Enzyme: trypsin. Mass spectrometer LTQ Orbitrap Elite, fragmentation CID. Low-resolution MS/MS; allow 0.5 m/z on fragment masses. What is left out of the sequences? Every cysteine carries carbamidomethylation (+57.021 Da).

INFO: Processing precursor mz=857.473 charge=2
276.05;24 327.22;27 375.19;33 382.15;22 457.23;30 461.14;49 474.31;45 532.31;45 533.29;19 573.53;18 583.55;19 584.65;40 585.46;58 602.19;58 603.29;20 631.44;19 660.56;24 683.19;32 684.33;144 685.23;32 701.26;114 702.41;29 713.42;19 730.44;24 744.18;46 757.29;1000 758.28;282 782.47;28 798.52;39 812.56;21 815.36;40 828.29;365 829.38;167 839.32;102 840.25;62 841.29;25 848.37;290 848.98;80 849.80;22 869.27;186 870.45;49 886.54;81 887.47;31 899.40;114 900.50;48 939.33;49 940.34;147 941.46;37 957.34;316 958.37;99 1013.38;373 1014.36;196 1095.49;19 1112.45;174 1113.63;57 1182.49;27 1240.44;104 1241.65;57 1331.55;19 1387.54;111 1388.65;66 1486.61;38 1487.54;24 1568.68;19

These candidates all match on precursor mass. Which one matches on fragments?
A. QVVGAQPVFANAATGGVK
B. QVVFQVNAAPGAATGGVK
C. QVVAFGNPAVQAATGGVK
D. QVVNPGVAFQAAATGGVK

QVVFQVNAAPGAATGGVK, candidate B. Looking at matched b and y ions, we get 9 for A, 20 for B, 11 for C and 8 for D.

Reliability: 0.99
Identified fragments:
- 457.23: b4-NH3
- 461.14: y5
- 532.31: y6
- 533.29: y6+i
- 602.19: b5
- 683.19: b6-H2O
- 684.33: b6-NH3
- 685.23: b6-NH3+i
- 701.26: b6
- 702.41: b6+i
- 757.29: y9
- 758.28: y9+i
- 815.36: b7
- 828.29: y10
- 829.38: y10+i
- 848.37: p-H2O^2
- 869.27: b8-NH3
- 870.45: b8-NH3+i
- 899.40: y11
- 900.50: y11+i
- 939.33: b9-H2O
- 940.34: b9-NH3
- 941.46: b9-NH3+i
- 957.34: b9
- 958.37: b9+i
- 1013.38: y12
- 1014.36: y12+i
- 1112.45: y13
- 1113.63: y13+i
- 1182.49: b12
- 1240.44: y14
- 1387.54: y15
- 1388.65: y15+i
- 1486.61: y16
- 1487.54: y16+i
- 1568.68: y17-NH3